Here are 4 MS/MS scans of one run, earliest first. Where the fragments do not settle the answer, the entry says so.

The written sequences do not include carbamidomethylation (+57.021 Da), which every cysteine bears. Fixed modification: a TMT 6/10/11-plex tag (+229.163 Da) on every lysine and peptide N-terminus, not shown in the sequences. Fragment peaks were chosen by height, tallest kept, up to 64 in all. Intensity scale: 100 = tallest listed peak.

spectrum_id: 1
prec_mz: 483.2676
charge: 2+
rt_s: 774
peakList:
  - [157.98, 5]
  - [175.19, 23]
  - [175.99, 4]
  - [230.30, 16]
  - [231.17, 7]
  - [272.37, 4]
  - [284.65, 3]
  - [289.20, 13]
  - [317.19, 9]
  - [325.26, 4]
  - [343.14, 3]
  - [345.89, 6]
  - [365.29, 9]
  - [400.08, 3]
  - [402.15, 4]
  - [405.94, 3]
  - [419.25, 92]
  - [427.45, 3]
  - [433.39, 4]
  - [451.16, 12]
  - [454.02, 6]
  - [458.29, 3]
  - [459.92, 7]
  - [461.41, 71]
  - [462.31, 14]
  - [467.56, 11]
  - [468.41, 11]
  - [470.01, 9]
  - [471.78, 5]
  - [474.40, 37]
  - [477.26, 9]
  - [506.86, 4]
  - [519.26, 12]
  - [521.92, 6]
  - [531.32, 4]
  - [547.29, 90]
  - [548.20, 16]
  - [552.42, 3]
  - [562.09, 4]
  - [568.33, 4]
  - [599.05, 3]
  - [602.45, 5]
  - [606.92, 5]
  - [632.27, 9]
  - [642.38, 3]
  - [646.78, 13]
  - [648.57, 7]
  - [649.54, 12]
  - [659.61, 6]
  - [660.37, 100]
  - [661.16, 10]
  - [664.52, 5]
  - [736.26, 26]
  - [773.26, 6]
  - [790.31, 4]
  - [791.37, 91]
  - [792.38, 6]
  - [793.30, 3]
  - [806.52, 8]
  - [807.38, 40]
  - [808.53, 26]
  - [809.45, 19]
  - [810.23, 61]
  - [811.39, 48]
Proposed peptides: none found

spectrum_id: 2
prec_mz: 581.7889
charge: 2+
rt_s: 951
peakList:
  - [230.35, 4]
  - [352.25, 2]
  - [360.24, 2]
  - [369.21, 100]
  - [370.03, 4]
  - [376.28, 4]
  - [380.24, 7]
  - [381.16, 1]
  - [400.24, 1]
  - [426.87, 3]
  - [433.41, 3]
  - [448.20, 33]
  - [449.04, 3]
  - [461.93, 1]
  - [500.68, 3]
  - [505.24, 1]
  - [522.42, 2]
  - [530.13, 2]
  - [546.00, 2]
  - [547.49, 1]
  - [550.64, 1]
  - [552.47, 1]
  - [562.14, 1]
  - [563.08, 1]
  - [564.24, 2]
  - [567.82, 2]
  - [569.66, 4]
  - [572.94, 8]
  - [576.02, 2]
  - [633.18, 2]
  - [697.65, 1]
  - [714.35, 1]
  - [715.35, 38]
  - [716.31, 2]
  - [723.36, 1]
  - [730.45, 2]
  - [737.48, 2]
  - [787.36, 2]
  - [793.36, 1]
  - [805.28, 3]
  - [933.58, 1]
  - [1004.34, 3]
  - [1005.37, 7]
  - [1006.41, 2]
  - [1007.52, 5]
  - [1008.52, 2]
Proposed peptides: not identified

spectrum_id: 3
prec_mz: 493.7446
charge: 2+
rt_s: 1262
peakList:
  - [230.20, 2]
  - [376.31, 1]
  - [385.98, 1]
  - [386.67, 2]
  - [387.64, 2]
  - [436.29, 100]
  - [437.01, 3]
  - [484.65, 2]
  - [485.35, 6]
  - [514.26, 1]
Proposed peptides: unassigned

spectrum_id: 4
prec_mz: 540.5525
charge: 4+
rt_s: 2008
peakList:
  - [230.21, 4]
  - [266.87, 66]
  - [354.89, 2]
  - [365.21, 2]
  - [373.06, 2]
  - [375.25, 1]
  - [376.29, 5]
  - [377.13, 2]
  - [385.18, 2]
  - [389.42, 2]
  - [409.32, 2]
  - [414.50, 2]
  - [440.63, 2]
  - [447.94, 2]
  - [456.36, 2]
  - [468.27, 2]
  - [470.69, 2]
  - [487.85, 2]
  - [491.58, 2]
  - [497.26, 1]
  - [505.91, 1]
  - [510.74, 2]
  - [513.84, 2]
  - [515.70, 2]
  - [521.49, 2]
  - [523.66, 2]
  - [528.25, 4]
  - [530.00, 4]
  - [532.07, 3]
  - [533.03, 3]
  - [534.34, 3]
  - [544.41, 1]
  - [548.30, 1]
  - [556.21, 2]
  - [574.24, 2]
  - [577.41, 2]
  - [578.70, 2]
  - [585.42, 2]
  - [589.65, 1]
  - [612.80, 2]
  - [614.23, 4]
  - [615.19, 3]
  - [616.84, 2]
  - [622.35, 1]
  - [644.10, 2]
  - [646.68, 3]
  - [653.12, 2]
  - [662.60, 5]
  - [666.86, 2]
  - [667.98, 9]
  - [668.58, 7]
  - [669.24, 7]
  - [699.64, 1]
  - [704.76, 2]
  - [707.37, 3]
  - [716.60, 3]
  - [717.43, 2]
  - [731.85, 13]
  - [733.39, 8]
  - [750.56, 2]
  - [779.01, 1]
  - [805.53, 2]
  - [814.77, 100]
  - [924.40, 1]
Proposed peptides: no confident match

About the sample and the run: Species in the dataset: Homo sapiens and Mus musculus. Sorted reticulocytes lysed in urea, reduced/alkylated, chloroform-methanol precipitated, Trypsin/LysC digested, TMT labeled, pooled, basic pH reversed-phase fractionated (12 fractions), nanoLC on Accucore C18, Orbitrap Lumos/Ascend with FAIMS in SPS-MS3 mode. Recorded for this sample: material: sorted blood reticulocytes; method: TMT multiplexed, SPS-MS3 with FAIMS; fraction: BPRP fraction 11. Cleavage enzyme: trypsin. Fragmentation: CID. Fragments were measured at unit resolution, so match them within 0.5 m/z.